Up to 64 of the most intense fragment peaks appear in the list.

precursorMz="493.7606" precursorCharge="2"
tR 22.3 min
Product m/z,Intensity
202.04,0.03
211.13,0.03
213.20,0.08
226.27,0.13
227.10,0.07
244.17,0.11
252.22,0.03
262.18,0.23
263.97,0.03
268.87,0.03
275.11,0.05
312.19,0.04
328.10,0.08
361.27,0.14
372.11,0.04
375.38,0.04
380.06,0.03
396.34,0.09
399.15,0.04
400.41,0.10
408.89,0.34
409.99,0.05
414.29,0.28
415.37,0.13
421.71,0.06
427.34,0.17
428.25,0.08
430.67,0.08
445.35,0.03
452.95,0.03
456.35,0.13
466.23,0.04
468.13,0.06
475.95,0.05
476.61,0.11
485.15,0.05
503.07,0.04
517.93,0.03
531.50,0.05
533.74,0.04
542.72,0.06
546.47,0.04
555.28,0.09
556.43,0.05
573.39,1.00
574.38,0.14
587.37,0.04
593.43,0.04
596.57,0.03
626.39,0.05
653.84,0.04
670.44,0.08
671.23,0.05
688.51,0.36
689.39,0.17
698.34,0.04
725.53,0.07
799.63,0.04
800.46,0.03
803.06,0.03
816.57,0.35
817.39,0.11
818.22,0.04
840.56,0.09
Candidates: {"GLKDPDVDK": "almost certain"}
Formula: C42H71N11O16 | Theoretical neutral mass: 985.5080 Da | Error: -1.4 ppm | Bonds covered: 6 of 8 | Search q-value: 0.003 | Neutral mass: 985.507 Da | Order taken from the database: G1-L2, P5-D6
Interpreted peaks:
244.17 y2-H2O
262.18 y2
361.27 y3
396.34 b4-H2O
408.89 y7^2
414.29 b4
573.39 y5
574.38 y5 iso1
626.39 b6
670.44 y6-H2O
688.51 y6
689.39 y6 iso1
725.53 b7
816.57 y7
817.39 y7 iso1
840.56 b8

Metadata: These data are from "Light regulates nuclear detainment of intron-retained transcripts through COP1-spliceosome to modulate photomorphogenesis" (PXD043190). The specimen is from Arabidopsis thaliana. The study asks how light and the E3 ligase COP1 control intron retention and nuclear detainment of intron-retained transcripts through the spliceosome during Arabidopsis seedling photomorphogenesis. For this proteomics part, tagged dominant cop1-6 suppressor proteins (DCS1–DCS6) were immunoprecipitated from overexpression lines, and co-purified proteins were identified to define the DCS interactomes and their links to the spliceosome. Sample conditions: genotype: DCS4 overexpression (Flag tag); treatment: immunoprecipitation bait DCS4 (Flag tag). Cleavage enzyme: trypsin. These are HCD spectra acquired on Orbitrap Fusion. MS2 resolution: low (0.5 m/z tolerance).